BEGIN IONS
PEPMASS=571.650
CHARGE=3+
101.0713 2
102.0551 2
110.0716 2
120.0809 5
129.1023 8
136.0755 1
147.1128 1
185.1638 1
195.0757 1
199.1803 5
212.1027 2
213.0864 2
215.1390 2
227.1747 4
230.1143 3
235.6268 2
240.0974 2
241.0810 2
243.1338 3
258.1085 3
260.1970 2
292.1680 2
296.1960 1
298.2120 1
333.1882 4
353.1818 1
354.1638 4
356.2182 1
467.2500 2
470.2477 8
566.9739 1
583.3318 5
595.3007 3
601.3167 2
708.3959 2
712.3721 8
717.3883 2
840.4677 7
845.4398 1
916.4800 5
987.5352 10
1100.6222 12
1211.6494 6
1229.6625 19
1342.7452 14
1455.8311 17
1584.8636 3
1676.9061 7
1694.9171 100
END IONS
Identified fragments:
  333.1882 y3+ +TGR
  470.2477 y4+ +H
  235.6268 y4++
  583.3318 y5+ +L
  292.1680 y5++
  712.3721 y6+ +E
  840.4677 y7+ +K
  987.5352 y8+ +F
  1100.6222 y9+ +L
  1229.6625 y10+ +E
  1342.7452 y11+ +L
  1455.8311 y12+ +L
  1584.8636 y13+ +E
  258.1085 b2+ +QE
  1211.6494 y10-H2O+
  240.0974 b2-H2O+
  241.0810 b2-NH3+
  353.1818 b3-H2O+
  354.1638 b3-NH3+
  467.2500 b4-NH3+
  708.3959 b6-H2O+
  101.0713 a1+
  230.1143 a2+
  199.1803 int. LL-CO
  215.1390 int. EL-CO
  227.1747 int. LL
  243.1338 int. EL
  356.2182 int. ELL
  102.0551 imm(E)
  110.0716 imm(H)
  120.0809 imm(F)
Matches:
* QELLELFKELHTGR (0.99)
Chemical formula: C77H125N21O23
Monoisotopic mass: 1711.9257 Da
Matched intensity: 53%
Bond coverage: 11 of 13
From protein: Large subunit GTPase 1 homolog (LSG1, Q9H089)
Protein's organism: Homo sapiens

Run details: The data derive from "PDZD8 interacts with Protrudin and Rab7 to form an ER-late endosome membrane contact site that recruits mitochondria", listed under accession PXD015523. The biological source of the sample is Homo sapiens. The peptides come from proteins digested with trypsin. Acquisition instrument: Q Exactive Plus. Fragments with a clear isotope pattern were recalculated as singly charged ions.